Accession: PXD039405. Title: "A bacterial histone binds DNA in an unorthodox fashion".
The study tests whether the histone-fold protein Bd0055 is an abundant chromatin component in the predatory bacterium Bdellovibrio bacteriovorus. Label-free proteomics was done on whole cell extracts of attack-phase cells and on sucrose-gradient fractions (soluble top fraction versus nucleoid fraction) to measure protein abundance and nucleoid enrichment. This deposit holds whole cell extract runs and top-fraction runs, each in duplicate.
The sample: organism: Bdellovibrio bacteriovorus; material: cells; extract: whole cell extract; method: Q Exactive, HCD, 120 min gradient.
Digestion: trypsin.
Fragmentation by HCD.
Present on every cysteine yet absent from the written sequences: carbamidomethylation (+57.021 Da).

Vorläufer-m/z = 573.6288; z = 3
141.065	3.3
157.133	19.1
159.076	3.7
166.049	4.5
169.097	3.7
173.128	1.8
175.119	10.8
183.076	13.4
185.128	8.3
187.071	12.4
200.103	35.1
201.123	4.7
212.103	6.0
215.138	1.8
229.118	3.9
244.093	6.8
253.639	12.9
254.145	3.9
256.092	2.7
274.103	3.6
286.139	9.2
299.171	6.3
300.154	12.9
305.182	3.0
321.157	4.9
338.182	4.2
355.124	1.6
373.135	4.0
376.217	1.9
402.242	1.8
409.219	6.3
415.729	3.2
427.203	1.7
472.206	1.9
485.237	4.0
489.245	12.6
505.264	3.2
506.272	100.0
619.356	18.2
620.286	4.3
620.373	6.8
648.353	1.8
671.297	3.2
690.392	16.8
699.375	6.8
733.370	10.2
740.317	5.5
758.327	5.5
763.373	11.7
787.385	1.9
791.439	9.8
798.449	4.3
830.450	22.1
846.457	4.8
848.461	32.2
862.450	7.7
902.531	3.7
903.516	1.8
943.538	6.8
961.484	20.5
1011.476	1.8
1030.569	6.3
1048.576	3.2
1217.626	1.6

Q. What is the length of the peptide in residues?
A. The peptide is 17 residues long.

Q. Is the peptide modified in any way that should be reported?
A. No modifications to list.

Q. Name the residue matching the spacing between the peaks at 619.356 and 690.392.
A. The gap comes to 71.036. The residue that fits is alanine (A), residue mass 71.037.

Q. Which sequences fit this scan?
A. AQVGEGESIGTAIPAYR
Match probability: 0.99

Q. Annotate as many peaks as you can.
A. y1 = 175.119, y2 = 338.182, y3 = 409.219, y4 = 506.272, y4 2+ = 253.639, y5 = 619.356, y6 = 690.392, y7 = 791.439, y8 = 848.461, y10 = 1048.576, b2 = 200.103, b3 = 299.171, b5 = 485.237, b7 = 671.297, b8 = 758.327, y2-NH3 = 321.157, y4-NH3 = 489.245, y8-H2O = 830.450, y8-H2O 2+ = 415.729, y9-H2O = 943.538, y10-H2O = 1030.569, b2-NH3 = 183.076, b8-H2O = 740.317, b11-H2O = 1011.476, internal GT-H2O = 141.065, internal AI-CO = 157.133, internal GT = 159.076, internal PA = 169.097, internal SI-CO = 173.128, internal AI = 185.128, internal GE = 187.071, internal SI = 201.123, internal GEG = 244.093, internal GES-H2O = 256.092, internal GES = 274.103, internal VGE = 286.139, internal GEGE = 373.135

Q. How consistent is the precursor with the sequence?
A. theoretical_mz=573.6284; error=+0.6 ppm.

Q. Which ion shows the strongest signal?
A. The signal at m/z 506.272 is annotated y4: the last 4 residues (PAYR), charge 1+.

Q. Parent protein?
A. NADH-quinone oxidoreductase subunit C/D (nuoC, Q6MIR5, Bdellovibrio bacteriovorus), residues 88 to 104.